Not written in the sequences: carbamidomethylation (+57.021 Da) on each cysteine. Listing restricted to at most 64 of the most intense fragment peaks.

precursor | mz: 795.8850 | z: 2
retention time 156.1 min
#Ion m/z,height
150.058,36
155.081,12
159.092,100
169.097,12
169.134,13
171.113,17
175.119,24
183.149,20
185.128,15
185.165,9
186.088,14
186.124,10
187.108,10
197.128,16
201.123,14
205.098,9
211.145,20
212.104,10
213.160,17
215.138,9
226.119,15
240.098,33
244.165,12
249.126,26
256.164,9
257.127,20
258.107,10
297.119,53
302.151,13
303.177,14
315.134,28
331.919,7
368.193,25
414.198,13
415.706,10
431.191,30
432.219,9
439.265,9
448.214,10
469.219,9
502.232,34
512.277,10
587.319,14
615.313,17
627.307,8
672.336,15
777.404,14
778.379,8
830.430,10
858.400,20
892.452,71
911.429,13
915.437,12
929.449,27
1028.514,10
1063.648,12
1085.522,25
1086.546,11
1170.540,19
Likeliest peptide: EQGVPGFEALGWAVM
How sure: 99%
Modifications: none
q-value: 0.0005
Source protein: Extra-cytoplasmic Solute Receptor (bug, Q1LIR8)
Measured neutral mass: 1589.755 Da
Cleavage: one end was not made by the enzyme
Order not shown by the fragments: E1-Q2, P5-A9, W12-A13
Identified fragments: y1 150.058, y2 249.126, b2 258.107, b3 315.134, b4 414.198, b9 915.437, b10 1028.514, b11 1085.522, y3-H2O 302.151, b2-H2O 240.098, b3-H2O 297.119, internal-PGFE 431.191, internal-PGFEA 502.232, internal-PGFEAL 615.313, immonium W 159.092

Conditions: The sample was obtained from Cupriavidus metallidurans CH34. Recorded for this sample: medium: Tris-buffered mineral salt medium with sodium gluconate. Cleaved with trypsin. These are HCD spectra acquired on Orbitrap Exploris 480.